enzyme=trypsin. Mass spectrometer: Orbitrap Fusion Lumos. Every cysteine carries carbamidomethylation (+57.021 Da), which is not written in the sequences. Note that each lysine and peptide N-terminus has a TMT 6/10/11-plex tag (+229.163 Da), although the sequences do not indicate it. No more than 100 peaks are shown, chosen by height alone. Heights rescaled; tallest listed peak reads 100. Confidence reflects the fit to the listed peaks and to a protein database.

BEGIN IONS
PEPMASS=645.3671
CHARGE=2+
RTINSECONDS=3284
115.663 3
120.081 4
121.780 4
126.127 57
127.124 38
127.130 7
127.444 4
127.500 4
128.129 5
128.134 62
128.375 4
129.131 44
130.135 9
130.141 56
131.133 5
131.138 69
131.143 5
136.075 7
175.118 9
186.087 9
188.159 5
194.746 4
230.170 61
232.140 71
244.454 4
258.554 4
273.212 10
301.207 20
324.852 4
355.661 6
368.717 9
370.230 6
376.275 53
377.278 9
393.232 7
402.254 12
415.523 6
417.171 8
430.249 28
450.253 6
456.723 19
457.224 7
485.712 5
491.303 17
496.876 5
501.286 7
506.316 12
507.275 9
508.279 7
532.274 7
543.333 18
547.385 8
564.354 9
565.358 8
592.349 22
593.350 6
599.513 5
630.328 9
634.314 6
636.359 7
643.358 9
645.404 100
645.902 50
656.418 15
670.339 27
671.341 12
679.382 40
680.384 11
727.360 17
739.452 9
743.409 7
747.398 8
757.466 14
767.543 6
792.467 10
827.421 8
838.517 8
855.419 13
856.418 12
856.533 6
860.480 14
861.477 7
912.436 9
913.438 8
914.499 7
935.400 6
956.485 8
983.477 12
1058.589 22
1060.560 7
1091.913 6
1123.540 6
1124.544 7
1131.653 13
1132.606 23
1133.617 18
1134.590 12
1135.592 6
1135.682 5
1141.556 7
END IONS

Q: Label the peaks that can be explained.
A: 175.118 = y1 | 232.140 = y2 | 634.314 = y6 | 747.398 = y7 | 860.480 = y8 | 301.207 = b1 | 430.249 = b2 | 543.333 = b3 | 656.418 = b4 | 757.466 = b5 | 856.533 = b6 | 1058.589 = b8 | 417.171 = y4-NH3 | 739.452 = b5-H2O | 838.517 = b6-H2O | 273.212 = a1 | 402.254 = a2 | 636.359 = p-H2O++ | 230.170 = tag ion | 126.127 = reporter | 127.124 = reporter | 127.130 = reporter | 128.129 = reporter | 128.134 = reporter | 129.131 = reporter | 130.135 = reporter | 130.141 = reporter | 131.133 = reporter | 131.138 = reporter | 131.143 = reporter | 861.477 = y8 iso1

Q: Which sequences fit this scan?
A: AEIITVSDGR, probability 0.99
Probable second peptide in the scan: GYGYGQGAGTLSTDK [z=3] - 376.275 = y1 | 450.253 = b2 | 491.303 = y2 | 507.275 = b3 | 592.349 = y3 | 670.339 = b4 | 679.382 = y4 | 727.360 = b5 | 792.467 = y5 | 855.419 = b6 | 912.436 = b7 | 983.477 = b8